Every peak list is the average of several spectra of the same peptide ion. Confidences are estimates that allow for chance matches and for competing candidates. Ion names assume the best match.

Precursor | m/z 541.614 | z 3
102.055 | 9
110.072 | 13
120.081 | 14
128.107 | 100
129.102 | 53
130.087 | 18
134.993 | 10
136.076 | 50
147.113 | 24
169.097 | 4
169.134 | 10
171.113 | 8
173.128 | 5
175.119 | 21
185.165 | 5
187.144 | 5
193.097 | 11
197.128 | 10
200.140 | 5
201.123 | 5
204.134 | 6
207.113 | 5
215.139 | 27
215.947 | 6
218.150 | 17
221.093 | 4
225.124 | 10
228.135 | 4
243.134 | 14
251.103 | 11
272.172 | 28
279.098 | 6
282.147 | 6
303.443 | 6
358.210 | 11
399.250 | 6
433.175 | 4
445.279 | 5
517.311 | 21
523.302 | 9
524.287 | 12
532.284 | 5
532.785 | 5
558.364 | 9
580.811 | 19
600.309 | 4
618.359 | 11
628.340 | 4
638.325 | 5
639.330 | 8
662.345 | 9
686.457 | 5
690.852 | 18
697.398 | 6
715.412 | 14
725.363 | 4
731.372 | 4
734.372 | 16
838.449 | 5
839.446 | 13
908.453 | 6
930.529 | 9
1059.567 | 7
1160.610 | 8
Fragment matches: y1 +K = 147.113; y2 +A = 218.150; y4 +NI = 445.279; y5 +L = 558.364; y6 +K = 686.457; y8 +DE = 930.529; y9 +E = 1059.567; y10 +T = 1160.610; y10++ = 580.811; y11++ +Y = 662.345; y12++ +G = 690.852; y13++ +S = 734.372; b2 +(+42.01)-LS = 243.134; y1-H2O = 129.102; y1-NH3 = 130.087; y2-H2O = 200.140; y2-NH3 = 201.123; y7-H2O++ = 399.250; y13-H2O++ = 725.363; b2-H2O = 225.124; b3-H2O = 282.147; a1 = 128.107; a2 = 215.139; int(GY-CO) = 193.097; int(GY) = 221.093; int(LN) = 228.135; immonium E = 102.055; immonium Y = 136.076
Putative peptide: (+42.01)-LSGYTEDEKLNIAK, 99%
Elemental formula: C71H115N17O26
Calculated mass: 1621.8199 Da
Explained intensity: 60%
Protein's organism: Escherichia coli
Order not fixed by the main ion series: D7-E8, N11-I12

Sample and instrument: The biological source of the sample is Escherichia coli. Fragmentation was done with HCD.